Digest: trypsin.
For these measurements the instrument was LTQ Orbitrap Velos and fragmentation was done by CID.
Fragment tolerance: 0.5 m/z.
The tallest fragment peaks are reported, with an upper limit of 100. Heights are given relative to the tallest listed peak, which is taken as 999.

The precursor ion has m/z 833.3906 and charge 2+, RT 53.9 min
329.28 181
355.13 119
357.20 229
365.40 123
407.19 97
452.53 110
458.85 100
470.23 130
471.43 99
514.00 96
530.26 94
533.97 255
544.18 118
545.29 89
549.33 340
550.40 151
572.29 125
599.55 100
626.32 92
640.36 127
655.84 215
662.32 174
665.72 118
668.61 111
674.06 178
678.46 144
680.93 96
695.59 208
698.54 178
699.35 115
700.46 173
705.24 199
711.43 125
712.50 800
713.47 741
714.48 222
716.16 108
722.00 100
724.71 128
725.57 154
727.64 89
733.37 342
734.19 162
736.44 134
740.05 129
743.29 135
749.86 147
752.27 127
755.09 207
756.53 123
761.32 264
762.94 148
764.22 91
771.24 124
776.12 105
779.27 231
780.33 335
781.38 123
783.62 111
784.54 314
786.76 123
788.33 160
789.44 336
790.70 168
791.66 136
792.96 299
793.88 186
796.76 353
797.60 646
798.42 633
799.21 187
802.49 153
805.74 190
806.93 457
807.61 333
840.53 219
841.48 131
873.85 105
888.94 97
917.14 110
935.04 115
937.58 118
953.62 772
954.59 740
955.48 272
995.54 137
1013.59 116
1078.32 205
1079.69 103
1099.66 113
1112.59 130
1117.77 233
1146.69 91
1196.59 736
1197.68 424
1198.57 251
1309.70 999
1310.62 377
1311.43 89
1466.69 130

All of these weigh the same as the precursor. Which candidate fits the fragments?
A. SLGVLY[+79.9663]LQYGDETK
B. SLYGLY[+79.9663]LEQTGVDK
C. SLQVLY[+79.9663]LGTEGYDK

A. Count the b and y ions that match: 14 for A, 4 for B and 6 for C.

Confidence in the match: 99%
Peaks accounted for: y10 at 1309.70 | y6 at 712.50 | y8 at 953.62 | y9 at 1196.59 | y9 M+1 at 1197.68 | y10 M+1 at 1310.62 | y12^2 at 733.37 | y5 at 549.33 | b4 at 357.20 | y7 at 840.53 | a4 at 329.28 | y5 M+1 at 550.40 | y7 M+1 at 841.48 | b8-17 at 937.58 | b9-18 at 1099.66